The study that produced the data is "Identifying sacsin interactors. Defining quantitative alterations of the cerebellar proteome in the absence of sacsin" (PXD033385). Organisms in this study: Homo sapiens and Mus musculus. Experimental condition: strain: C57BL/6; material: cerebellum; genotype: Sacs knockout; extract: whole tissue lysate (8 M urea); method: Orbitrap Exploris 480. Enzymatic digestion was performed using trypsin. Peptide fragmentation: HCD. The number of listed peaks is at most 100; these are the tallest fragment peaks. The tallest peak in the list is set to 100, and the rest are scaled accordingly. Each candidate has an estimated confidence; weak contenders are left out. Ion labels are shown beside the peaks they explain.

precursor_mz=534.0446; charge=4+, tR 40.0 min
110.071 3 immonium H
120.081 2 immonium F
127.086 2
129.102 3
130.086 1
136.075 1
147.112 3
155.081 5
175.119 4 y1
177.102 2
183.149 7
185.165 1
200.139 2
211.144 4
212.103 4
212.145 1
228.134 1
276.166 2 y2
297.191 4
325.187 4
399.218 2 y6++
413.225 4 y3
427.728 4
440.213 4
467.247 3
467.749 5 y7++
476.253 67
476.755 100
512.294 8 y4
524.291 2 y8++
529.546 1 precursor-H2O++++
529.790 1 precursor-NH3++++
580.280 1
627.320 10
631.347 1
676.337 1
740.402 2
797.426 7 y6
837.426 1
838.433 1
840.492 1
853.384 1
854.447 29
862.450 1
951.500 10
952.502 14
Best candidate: AFHNRSFLLIHERVHTR (very likely)
Mods: none | Formula: C96H149N33O23 | Theoretical neutral mass: 2132.1504 Da | Precursor error: -0.5 ppm | Explained intensity: 12% | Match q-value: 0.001 | Precursor neutral mass: 2132.149 Da